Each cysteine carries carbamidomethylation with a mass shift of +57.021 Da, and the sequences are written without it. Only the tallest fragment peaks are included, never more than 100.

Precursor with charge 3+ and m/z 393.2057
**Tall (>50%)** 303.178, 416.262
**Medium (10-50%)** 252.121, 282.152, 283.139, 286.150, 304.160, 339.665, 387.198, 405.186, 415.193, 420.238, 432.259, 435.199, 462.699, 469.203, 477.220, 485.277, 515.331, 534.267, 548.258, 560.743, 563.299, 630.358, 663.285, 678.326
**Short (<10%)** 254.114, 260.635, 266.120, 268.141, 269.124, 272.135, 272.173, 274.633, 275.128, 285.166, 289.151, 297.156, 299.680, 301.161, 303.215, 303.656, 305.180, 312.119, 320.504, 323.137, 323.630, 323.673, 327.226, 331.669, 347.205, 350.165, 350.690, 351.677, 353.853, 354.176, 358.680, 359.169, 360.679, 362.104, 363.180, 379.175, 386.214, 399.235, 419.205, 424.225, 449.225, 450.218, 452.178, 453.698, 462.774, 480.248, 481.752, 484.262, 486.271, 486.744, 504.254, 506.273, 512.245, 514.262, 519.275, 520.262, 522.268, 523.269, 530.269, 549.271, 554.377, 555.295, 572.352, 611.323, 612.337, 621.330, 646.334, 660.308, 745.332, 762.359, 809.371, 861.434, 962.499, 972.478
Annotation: b6-17^2 = 266.120; b6^2 = 274.633; int. PAN = 283.139; y2-18 = 285.166; y2-17 = 286.150; y2 = 303.178; b7-17^2 = 323.630; int. PANA = 354.176; b4 = 363.180; y3-17 = 399.235; y3 = 416.262; a5 = 449.225; int. PANAD = 469.203; b5 = 477.220; y4 = 515.331; a6 = 520.262; b6 = 548.258; y5 = 630.358; b7 = 663.285; b8-17 = 745.332; b8 = 762.359
Rank 1: GHPANADVLQR
Reliability: 99%
Monoisotopic mass: 1176.6000 Da
Matched intensity: 41%
Bonds covered: 6 of 10
Protein match: Peptidase, M3 (Thimet oligopeptidase) family (MXAN_5836, Q1D050)
Organism: Myxococcus xanthus
Neutral mass: 1176.595 Da
Likely interfering peptide: REEVPTDNLDKEK, 4+, precursor 393.95. Ions: b3 = 415.193; b4 = 514.262; y4 = 519.275; y7 = 861.434

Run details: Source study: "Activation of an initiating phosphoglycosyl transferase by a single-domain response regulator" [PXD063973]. The sample was taken from Myxococcus xanthus DK 1622. Conditions of this sample: strain: DK1622 background; material: cells. Peptides were generated by digestion with trypsin. The instrument was Orbitrap Exploris 480, and the fragmentation method was HCD.